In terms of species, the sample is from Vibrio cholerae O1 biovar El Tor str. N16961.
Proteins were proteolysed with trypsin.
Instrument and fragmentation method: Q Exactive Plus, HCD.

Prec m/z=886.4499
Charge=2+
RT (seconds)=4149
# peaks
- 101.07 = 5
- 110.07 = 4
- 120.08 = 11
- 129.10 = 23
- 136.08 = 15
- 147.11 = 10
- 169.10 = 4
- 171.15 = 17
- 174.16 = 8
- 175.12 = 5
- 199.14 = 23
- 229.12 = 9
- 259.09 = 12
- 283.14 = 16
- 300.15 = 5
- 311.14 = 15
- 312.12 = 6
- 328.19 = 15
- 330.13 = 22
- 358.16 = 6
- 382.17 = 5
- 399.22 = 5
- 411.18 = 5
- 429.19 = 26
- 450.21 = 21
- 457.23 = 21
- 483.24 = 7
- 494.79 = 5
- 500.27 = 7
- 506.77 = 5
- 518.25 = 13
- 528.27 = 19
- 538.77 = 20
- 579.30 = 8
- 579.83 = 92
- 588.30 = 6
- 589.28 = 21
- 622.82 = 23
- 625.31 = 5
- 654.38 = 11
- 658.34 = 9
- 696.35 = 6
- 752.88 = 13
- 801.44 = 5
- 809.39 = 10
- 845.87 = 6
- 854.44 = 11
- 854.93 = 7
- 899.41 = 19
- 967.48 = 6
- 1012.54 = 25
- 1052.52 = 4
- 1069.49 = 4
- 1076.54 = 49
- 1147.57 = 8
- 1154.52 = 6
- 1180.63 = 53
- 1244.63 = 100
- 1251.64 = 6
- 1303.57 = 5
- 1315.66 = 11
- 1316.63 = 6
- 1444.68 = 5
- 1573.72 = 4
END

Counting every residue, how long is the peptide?
16 residues long.

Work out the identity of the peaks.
{"y_1-H2O": 129.10, "y_1": 147.11, "a_2": 171.15, "b_2": 199.14, "int EEA-H2O": 312.12, "b_3": 328.19, "int EEA": 330.13, "int VEE": 358.16, "int VEEA": 429.19, "b_4": 457.23, "a_5": 500.27, "y_9-CH4SO++": 506.77, "b_5": 528.27, "y_9++": 538.77, "y_11++": 622.82, "y_12++": 658.34, "y_6": 809.39, "y_9-CH4SO": 1012.54, "y_9": 1076.54, "y_10": 1147.57, "y_11-CH4SO": 1180.63, "y_11": 1244.63, "y_12": 1315.66}

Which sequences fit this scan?
VVEEAPAPGITEEM[+15.9949]RK
Confidence: 99%
Not ruled out: -